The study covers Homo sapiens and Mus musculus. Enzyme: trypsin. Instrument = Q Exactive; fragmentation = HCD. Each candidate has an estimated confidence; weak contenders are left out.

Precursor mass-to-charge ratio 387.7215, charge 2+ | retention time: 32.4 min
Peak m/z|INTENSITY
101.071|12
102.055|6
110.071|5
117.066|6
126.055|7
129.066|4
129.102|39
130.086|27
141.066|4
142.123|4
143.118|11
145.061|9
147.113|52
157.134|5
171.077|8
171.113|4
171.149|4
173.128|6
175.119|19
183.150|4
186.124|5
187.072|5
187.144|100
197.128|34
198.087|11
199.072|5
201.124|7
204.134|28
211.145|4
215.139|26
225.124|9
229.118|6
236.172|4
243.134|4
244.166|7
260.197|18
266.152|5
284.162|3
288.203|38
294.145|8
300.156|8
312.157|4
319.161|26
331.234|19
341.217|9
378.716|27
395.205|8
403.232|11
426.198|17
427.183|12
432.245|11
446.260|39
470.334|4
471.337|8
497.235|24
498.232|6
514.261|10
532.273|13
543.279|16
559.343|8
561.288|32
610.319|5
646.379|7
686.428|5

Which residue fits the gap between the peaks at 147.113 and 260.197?
It works out to 113.084, which fits leucine or isoleucine (L/I) (residue mass 113.084).

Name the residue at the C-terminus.
Lysine (K)

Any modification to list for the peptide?
Negative.

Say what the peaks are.
* 101.071 = a1
* 129.102 = y1-H2O
* 130.086 = y1-NH3
* 147.113 = y1
* 198.087 = b2-H2O
* 199.072 = b2-NH3
* 260.197 = y2
* 300.156 = internal-IDA
* 312.157 = b3-NH3
* 331.234 = y3
* 378.716 = prec-H2O²⁺
* 426.198 = b4-H2O
* 427.183 = b4-NH3
* 446.260 = y4
* 497.235 = b5-H2O
* 559.343 = y5
* 610.319 = b6-H2O
* 646.379 = y6

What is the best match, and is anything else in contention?
QSIDALK [99%]

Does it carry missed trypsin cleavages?
None.

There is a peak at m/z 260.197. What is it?
m/z 260.197: y2, the last 2 residues (LK), charge 1+.

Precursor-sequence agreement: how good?
A theoretical m/z of 387.7214 puts the error at +0.2 ppm.

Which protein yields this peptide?
Eukaryotic translation initiation factor 5B (EIF5B, O60841, Homo sapiens), residues 1189 to 1195; the same sequence is also encoded elsewhere (other genes: 1).